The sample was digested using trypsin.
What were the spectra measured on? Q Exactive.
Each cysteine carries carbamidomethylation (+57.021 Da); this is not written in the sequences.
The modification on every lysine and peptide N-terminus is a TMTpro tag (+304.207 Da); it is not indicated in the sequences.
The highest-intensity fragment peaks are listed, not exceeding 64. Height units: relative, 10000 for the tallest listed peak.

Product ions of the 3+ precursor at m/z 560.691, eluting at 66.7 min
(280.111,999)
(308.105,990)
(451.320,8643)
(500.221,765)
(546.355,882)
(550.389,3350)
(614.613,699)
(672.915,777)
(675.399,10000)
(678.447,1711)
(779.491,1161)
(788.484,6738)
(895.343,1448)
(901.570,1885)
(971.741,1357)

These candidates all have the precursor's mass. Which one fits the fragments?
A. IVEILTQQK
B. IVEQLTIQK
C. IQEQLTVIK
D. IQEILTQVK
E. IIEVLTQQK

D.

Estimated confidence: high, 98%
Explained peaks: 451.320 -> y1 | 546.355 -> b2 | 550.389 -> y2 | 675.399 -> b3 | 678.447 -> y3 | 779.491 -> y4 | 788.484 -> b4 | 901.570 -> b5